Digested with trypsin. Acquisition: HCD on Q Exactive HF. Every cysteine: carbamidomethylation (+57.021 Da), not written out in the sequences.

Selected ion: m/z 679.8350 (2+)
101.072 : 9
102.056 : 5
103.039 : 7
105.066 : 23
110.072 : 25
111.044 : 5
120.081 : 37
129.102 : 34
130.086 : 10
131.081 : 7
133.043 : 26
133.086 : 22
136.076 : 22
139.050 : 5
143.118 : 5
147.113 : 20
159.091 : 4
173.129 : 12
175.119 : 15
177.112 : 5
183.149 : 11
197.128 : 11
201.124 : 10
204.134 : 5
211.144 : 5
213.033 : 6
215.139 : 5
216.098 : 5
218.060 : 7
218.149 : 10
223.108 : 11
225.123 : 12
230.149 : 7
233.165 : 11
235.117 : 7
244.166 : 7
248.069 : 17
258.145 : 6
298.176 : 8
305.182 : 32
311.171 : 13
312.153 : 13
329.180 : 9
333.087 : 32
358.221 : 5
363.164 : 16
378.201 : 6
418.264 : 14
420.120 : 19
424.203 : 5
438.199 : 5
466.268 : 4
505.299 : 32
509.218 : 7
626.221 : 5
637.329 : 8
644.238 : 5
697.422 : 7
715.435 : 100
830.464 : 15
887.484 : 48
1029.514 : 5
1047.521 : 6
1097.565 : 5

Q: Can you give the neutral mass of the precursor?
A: Subtract 1.00728 from the m/z and multiply the result by 2: 1357.655 Da.

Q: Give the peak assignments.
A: 147.11: y1; 218.15: y2; 305.18: y3; 418.26: y4; 505.30: y5; 715.44: y7; 358.22: y7^2; 830.46: y8; 887.48: y9; 1047.52: y10; 225.12: b2; 312.15: b3; 644.24: b6; 129.10: y1-H2O; 130.09: y1-NH3; 201.12: y2-NH3; 697.42: y7-H2O; 1029.51: y10-H2O; 626.22: b6-H2O; 197.13: a2; 183.15: internal-PL-CO; 211.14: internal-PL; 218.06: internal-CG; 248.07: internal-SC; 298.18: internal-PLS; 333.09: internal-CGD; 420.12: internal-SCGD; 101.07: Imm-Q; 133.04: Imm-C(cam)

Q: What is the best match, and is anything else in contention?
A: [Gln->pyro-Glu]-QLSCGDPLSLSAK
Probability: 0.99
Could also be: -

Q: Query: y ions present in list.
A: y1, y2, y3, y4, y5, y7, y8, y9 and y10.

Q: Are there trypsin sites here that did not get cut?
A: The peptide contains none.

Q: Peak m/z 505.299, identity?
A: m/z 505.299 is identified as y5, representing the last 5 residues (SLSAK), charge 1+.